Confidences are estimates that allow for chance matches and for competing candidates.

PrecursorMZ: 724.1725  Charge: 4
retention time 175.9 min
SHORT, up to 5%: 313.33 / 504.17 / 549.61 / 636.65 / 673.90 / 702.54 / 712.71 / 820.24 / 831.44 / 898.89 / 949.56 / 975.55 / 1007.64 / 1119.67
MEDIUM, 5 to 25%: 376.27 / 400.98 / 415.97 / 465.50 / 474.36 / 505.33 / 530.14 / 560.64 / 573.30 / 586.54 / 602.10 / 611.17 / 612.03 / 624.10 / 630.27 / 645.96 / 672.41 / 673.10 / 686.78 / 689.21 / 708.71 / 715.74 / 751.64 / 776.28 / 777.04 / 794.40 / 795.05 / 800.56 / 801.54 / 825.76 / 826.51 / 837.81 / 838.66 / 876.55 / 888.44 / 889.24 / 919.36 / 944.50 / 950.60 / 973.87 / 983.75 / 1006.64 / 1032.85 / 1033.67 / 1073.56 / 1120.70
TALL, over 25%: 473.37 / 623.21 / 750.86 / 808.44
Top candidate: [+229.1629]-QEVSYIGITSSGVVWEVK[+229.1629]PK[+229.1629]
Confidence: secure, 99%
Theoretical neutral mass: 2892.6569 Da; Share of listed intensity explained: 47%; Backbone bonds with an ion: 11 of 19; Taxon: Homo sapiens; Neutral mass: 2892.661 Da; Residues whose order the peaks leave open: Q1-I6, S11-V13, W15-E16
Peak assignments: 376.27 y(1), 415.97 y(3)^2, 465.50 y(4)^2, 473.37 y(2), 530.14 y(5)^2 or y(10)^3, 623.21 y(6)^2, 672.41 y(7)^2, 776.28 b(13)^2, 794.40 y(10)^2, 808.44 a(5), 825.76 b(14)^2, 837.81 y(11)^2, 888.44 y(12)^2, 944.50 y(13)^2, 949.56 b(6), 1006.64 b(7), 1007.64 b(7) M+1, 1032.85 b(17)^2, 1119.67 b(8)

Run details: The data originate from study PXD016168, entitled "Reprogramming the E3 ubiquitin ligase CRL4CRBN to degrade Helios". The sample originates from Homo sapiens. Experimental condition: run type: fraction series; strain: Jurkat; material: cells; health: T-cell acute lymphoblastic leukemia cell line; time: 4 hours; tmt channels: vehicle (DMSO) x3, ALV1 1 µM, ALV2 1 µM; fraction: 8. Digestion: trypsin. The measurements used Orbitrap Fusion Lumos as the mass spectrometer and CID for fragmentation. Fragment tolerance: 0.5 m/z.